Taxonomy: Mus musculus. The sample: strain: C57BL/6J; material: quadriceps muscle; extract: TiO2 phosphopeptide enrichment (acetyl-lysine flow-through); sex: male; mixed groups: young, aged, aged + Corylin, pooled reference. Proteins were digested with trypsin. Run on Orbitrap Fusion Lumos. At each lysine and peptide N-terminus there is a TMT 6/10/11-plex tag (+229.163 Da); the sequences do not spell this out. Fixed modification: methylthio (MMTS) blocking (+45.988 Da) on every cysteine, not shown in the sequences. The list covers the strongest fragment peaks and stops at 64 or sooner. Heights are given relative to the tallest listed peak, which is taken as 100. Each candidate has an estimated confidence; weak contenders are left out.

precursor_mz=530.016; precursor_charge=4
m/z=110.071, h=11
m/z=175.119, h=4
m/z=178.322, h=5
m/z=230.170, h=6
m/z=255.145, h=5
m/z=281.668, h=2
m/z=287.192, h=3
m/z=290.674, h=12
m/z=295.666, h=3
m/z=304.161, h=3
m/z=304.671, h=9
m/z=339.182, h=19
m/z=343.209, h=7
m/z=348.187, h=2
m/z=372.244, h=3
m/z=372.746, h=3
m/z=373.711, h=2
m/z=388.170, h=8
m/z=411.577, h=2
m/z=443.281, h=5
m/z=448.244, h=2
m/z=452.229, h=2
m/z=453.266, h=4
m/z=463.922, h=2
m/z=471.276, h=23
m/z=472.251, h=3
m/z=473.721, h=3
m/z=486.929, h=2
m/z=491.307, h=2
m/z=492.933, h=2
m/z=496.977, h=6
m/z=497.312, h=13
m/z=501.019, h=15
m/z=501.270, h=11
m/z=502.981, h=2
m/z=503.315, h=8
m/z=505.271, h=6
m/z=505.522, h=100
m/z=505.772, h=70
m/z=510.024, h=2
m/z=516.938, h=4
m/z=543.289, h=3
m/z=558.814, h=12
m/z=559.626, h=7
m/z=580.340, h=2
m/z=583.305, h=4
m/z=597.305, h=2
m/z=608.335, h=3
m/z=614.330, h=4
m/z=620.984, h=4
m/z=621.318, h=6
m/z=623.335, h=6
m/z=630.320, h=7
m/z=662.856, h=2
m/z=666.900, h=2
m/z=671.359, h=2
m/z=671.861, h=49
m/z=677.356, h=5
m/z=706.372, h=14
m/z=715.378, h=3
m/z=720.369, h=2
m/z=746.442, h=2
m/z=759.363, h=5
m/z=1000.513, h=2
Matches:
  GPSHS(+79.97)PEKESAEAPR (99%)
Modified residues: phosphorylation on S5
Monoisotopic mass: 2116.0356 Da
Bonds covered: 12 of 14
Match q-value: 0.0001
From protein: Cardiac-enriched FHL2-interacting protein (CEFIP, D3Z1D3)
Location: 1380-1394
Order taken from the database: P2-S3, A13-P14
Peaks accounted for:
110.07 imm(H)
175.12 y1
230.17 whole tag
255.15 y2-NH3
287.19 b1
295.67 b4-H2O(2+)
304.67 b4(2+)
339.18 b5-H3PO4(2+)
343.21 y3
388.17 b5(2+)
443.28 a3
448.24 y10(3+)
452.23 b7-H3PO4(2+)
453.27 b3-H2O
471.28 b3
472.25 y4
505.52 precursor-H3PO4(4+)
505.77 precursor-H3PO4(4+) 13C
543.29 y5
558.81 y8(2+)
580.34 a4
608.34 b4
614.33 y9-H2O(2+)
623.34 y9(2+)
630.32 y6
662.86 y10-H2O(2+)
671.86 y10(2+)
677.36 b5-H3PO4
706.37 y11-H3PO4(2+)
759.36 y7